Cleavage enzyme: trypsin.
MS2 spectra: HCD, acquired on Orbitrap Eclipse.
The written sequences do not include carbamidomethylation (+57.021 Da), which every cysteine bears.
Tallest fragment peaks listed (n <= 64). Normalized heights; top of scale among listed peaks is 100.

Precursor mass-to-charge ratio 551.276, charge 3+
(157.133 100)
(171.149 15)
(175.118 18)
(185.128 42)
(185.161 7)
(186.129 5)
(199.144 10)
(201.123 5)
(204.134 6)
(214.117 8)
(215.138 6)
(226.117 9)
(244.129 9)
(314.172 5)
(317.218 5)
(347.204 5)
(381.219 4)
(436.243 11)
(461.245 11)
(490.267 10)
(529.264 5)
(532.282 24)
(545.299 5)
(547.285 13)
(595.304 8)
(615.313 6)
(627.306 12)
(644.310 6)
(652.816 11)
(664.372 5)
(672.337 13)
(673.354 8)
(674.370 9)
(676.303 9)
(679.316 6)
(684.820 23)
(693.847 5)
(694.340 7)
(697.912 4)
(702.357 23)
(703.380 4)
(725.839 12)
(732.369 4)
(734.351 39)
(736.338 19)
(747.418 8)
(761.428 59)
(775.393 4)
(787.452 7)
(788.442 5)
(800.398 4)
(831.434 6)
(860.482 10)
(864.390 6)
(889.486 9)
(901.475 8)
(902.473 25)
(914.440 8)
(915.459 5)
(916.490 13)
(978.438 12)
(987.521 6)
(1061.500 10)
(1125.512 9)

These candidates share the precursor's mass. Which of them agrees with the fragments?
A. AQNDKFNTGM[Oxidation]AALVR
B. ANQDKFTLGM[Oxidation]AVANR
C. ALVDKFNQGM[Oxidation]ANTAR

Answer: C (ALVDKFNQGM[Oxidation]ANTAR). In terms of matched b and y ions, the counts are 1 for A, 2 for B and 14 for C.

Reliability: 0.99
Peaks accounted for: a2 157.13; y1 175.12; b2 185.13; internal-DK 244.13; y3 347.20; y4 461.25; internal-VDKF 490.27; y5 532.28; y11-CH4SO^2 595.30; y11^2 627.31; b12-H2O^2 644.31; y12-CH4SO^2 652.82; y7-CH4SO 672.34; y12-NH3^2 676.30; y6 679.32; y12^2 684.82; y13-CH4SO^2 702.36; y13-NH3^2 725.84; y13^2 734.35; y7 736.34; y8-CH4SO 800.40; y8 864.39; y9-CH4SO 914.44; b8 916.49; y9 978.44; y10 1125.51